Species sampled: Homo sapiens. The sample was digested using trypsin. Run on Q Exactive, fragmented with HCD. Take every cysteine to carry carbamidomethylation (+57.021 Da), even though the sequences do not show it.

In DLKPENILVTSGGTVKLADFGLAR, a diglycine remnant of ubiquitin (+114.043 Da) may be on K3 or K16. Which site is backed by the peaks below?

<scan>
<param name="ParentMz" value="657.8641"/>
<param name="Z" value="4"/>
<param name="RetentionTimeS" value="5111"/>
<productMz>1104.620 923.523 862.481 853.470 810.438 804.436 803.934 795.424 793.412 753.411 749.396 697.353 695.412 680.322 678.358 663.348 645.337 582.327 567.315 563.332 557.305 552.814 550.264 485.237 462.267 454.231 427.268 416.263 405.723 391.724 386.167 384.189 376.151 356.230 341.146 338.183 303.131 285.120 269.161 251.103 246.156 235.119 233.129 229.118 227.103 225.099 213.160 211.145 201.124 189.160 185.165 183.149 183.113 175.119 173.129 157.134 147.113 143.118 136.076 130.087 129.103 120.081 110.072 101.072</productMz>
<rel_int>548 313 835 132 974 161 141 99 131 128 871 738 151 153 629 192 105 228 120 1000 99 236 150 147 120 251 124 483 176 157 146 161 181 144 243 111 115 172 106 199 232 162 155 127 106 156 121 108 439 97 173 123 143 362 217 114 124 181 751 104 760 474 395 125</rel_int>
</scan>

The answer is K16, corresponding to DLKPENILVTSGGTVK[GG]LADFGLAR. There is a fit between b7 at 810.438, b8 at 923.523 and y9 at 1104.620 and K16, and none between b7 at 810.438, b8 at 923.523 and y9 at 1104.620 and K3.

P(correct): 0.99
Assignments: 120.081 -> imm. F, 175.119 -> y1, 185.165 -> int LV-28, 201.124 -> a2, 213.160 -> int LV, 227.103 -> int PE, 229.118 -> b2, 246.156 -> y2, 303.131 -> int TSGG, 341.146 -> int PEN, 356.230 -> int K[GG]L, 405.723 -> b7^2+, 416.263 -> y4, 427.268 -> int K[GG]LA, 454.231 -> int PENI, 462.267 -> b8^2+, 552.814 -> y9^2+, 563.332 -> y5, 567.315 -> int PENIL, 678.358 -> y6, 680.322 -> b6-17, 697.353 -> b6, 749.396 -> y7, 753.411 -> y14^2+, 793.412 -> b7-17, 795.424 -> y15-17^2+, 803.934 -> y15^2+, 804.436 -> y15^2+ isotope, 810.438 -> b7, 853.470 -> y16^2+, 862.481 -> y8, 923.523 -> b8, 1104.620 -> y9